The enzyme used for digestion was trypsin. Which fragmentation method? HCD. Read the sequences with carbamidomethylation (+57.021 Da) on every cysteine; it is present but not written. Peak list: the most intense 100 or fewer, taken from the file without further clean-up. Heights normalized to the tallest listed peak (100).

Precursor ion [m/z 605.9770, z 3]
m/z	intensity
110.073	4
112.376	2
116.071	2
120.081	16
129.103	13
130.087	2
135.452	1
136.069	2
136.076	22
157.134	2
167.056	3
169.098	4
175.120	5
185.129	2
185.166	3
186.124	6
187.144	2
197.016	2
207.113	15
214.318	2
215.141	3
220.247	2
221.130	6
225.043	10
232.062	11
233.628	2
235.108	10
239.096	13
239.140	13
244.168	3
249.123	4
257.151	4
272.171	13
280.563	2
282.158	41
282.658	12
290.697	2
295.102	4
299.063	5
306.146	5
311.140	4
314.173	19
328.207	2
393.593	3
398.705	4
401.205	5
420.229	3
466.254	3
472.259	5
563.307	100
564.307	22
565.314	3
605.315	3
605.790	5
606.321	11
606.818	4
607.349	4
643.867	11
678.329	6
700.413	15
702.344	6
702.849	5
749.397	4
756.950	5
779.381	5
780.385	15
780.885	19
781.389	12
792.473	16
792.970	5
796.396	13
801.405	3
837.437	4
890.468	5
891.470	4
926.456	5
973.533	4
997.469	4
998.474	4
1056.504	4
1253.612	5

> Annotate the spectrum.
110.073 = immonium H; 116.071 = a1; 120.081 = immonium F; 136.076 = immonium Y; 175.120 = y1; 186.124 = int GK; 221.130 = int FT-CO; 233.628 = y4^2+; 239.140 = b2-H2O; 249.123 = int FT; 257.151 = b2; 272.171 = y2; 282.158 = y5^2+; 282.658 = y5^2+ isotope; 314.173 = b3; 466.254 = y4; 563.307 = y5; 564.307 = y5 isotope; 565.314 = y5 2nd isotope; 678.329 = y6; 702.344 = y12^2+; 702.849 = y12^2+ isotope; 779.381 = y7; 780.385 = y14^2+; 780.885 = y14^2+ isotope; 781.389 = y14^2+ 2nd isotope; 890.468 = b8; 891.470 = b8 isotope; 926.456 = y8; 1253.612 = b11

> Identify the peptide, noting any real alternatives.
[+42.0106]-TIGVGKYEFTDPGHPR
Assignment confidence: secure, 99%

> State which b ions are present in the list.
b2, b3, b8 and b11.

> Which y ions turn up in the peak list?
y1, y2, y4, y5, y6, y7, y8, y12 and y14.

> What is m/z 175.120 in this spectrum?
m/z 175.120 is labelled y1, which refers to the last residue (R), charge 1+.

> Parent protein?
Kelch-like protein 29 (KLHL29, Q96CT2), residues 298 to 313.